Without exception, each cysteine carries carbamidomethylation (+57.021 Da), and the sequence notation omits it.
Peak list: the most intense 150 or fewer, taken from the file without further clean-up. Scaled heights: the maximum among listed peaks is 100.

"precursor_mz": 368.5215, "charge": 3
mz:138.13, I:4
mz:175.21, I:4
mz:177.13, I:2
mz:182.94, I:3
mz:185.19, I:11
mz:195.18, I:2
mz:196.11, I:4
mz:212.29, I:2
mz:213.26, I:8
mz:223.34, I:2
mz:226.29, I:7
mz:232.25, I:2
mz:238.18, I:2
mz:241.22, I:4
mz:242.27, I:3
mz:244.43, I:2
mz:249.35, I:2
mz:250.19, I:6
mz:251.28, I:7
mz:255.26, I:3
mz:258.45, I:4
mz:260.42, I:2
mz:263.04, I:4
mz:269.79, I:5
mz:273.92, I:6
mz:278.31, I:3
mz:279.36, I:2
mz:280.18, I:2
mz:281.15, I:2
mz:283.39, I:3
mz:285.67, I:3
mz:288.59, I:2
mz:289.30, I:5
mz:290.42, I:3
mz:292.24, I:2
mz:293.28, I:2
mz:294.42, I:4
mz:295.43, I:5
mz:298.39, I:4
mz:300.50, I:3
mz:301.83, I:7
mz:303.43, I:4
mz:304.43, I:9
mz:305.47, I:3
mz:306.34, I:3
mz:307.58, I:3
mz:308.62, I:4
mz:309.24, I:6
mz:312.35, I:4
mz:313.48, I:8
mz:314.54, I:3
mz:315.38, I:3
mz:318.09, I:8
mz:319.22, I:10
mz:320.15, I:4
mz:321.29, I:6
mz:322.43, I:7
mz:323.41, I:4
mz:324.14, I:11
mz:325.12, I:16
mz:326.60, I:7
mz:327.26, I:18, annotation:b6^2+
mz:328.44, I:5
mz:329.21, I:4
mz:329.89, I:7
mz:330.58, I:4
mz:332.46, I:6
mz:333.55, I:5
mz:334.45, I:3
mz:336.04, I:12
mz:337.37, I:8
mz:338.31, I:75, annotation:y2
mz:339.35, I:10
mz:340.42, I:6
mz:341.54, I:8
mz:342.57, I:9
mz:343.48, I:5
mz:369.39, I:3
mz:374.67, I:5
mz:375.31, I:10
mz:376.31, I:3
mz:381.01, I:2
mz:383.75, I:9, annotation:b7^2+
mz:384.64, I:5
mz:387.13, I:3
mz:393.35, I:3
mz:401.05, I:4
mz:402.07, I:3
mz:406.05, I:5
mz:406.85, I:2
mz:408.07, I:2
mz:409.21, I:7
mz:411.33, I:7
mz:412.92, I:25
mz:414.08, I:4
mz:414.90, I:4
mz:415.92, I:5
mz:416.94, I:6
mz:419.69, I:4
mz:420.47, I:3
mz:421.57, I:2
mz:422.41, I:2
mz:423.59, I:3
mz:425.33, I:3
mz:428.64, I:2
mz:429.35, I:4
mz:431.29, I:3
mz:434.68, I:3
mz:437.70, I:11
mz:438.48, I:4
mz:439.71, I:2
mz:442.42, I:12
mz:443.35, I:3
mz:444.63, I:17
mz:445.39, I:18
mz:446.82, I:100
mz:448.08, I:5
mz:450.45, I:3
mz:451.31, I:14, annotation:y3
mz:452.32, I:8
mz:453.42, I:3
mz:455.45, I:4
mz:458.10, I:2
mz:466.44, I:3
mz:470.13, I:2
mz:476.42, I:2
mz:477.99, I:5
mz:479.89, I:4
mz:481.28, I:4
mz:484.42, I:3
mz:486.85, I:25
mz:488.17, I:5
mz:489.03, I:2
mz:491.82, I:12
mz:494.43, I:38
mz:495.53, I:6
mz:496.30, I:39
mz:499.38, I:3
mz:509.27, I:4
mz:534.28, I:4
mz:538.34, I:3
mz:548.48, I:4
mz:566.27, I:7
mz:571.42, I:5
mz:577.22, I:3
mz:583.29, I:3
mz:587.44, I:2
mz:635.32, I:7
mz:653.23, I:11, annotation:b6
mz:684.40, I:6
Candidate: LHEEGSIYR
Conf.: very high, 99%
Also possible: none
Molecular formula: C48H74N14O16 | Precursor error: +1.8 ppm | Backbone bonds with an ion: 2 of 8 | Neutral mass: 1102.543 Da | Residues the ladder does not order: L1-S6, Y8-R9

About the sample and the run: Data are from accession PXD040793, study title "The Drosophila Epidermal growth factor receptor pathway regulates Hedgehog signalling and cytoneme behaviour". The sample analysed here came from Drosophila melanogaster. The study asks how the EGFR pathway regulates Hedgehog signalling and cytoneme behaviour in Drosophila epithelia, with a focus on the Hh co-receptor Ihog. To find Ihog-binding proteins, larvae expressing Ihog-RFP or RFP alone were lysed, the tagged proteins were pulled down with RFP-Trap beads, and the co-precipitated proteins were identified by LC-MS/MS. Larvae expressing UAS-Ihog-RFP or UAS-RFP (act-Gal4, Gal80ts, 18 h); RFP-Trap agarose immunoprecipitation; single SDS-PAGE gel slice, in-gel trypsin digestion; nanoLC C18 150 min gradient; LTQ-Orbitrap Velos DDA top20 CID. Sample conditions: material: whole larvae; genotype: act-Gal4, Gal80ts > UAS-Ihog-RFP; treatment: RFP-Trap pull-down of Ihog-RFP; time: 18 h transgene expression; extract: RFP-Trap immunoprecipitate. Digestion enzyme: trypsin. Instrument and fragmentation method: LTQ Orbitrap Velos, CID. Fragment masses are of low resolution, good to about 0.5 m/z.